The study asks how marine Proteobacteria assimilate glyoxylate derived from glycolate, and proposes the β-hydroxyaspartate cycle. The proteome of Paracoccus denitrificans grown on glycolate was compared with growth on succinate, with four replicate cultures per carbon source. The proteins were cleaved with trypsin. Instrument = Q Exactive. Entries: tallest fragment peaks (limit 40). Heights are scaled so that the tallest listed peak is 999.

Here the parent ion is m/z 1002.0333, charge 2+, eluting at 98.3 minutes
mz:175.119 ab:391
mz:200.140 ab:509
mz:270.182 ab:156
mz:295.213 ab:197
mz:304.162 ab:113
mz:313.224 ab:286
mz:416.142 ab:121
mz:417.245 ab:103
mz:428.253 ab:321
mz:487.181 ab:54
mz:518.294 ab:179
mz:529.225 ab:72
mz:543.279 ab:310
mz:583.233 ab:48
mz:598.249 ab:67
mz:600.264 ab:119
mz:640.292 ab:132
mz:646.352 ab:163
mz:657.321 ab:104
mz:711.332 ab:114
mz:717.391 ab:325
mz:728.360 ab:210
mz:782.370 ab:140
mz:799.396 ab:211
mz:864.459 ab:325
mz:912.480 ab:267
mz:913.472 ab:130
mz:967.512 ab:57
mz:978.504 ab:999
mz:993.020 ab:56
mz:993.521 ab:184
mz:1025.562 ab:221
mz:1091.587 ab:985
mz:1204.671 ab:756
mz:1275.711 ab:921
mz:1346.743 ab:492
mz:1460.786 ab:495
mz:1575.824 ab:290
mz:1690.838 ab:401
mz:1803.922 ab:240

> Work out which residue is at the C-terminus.
Arginine, symbol R.

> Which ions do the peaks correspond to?
175.119 (y1+); 200.140 (b2+); 295.213 (b3-H2O+); 304.162 (y2+); 313.224 (b3+); 416.142 (int. DDNA); 417.245 (y3+); 428.253 (b4+); 518.294 (y4+); 543.279 (b5+); 640.292 (b6-NH3+); 646.352 (y5+); 657.321 (b6+); 711.332 (b7-NH3+); 717.391 (y6+); 728.360 (b7+); 782.370 (b8-NH3+); 799.396 (b8+); 864.459 (y7+); 912.480 (b9+); 978.504 (y8+); 993.020 (precursor-H2O++); 993.521 (precursor-NH3++); 1025.562 (b10+); 1091.587 (y9+); 1204.671 (y10+); 1275.711 (y11+); 1346.743 (y12+); 1460.786 (y13+); 1575.824 (y14+); 1690.838 (y15+); 1803.922 (y16+)

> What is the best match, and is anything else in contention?
AKLDDNAALLNFAQTLER
Confidence: high, 99%

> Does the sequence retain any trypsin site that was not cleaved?
1 in total, after K2.

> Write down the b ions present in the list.
b2, b3, b4, b5, b6, b7, b8, b9 and b10.

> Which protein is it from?
Isocitrate dehydrogenase [NADP] (Pden_2961, A1B6A1), residues 342 to 359.